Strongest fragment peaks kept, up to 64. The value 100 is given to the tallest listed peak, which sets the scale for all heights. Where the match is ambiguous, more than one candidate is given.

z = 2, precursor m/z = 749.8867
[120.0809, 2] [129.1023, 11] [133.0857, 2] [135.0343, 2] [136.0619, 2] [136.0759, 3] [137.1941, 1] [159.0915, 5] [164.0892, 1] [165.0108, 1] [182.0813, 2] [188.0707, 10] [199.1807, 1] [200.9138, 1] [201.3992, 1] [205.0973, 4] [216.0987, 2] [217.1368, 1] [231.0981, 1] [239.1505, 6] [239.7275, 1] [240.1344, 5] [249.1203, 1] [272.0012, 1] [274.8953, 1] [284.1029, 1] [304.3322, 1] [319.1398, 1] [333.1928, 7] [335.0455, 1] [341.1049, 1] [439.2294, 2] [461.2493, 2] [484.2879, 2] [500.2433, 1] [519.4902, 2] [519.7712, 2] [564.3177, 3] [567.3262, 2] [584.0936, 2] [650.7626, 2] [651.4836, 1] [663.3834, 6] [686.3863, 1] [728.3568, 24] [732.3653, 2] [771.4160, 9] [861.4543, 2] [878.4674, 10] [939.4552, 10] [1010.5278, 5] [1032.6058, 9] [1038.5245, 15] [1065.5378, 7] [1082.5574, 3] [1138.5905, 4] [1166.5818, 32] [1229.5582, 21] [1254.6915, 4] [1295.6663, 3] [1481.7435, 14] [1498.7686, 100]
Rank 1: DEVRLDPNVQKW (confidence 0.99)
Chemical formula: C66H103N19O21
Monoisotopic mass: 1497.7576 Da
Precursor mass error: +0.8 ppm
Share of listed intensity explained: 60%
Backbone bonds with an ion: 7 of 11
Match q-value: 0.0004
Source protein: Parafibromin (CDC73, Q6P1J9)
Organism: Homo sapiens
Ion assignments: 205.10 is y1, 333.19 is y2, 461.25 is y3, 771.42 is y6, 1254.69 is y10, 500.24 is b4, 728.36 is b6, 939.46 is b8, 1038.52 is b9, 519.77 is b9²⁺, 1166.58 is b10, 1010.53 is a9, 1138.59 is a10, 1498.77 is prec, 439.23 is int PNVQ, 484.29 is int VRLD, 567.33 is int PNVQK, 159.09 is imm. W

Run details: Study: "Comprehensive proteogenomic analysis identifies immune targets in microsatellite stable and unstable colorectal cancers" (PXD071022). The sample was taken from Homo sapiens. The sample: material: primary tumor tissue (colon); clinical group: colorectal signet ring cell carcinoma; extract: HLA class I peptides (W6/32 immunoprecipitation). The samples were not digested with a protease. Measured on Orbitrap Ascend.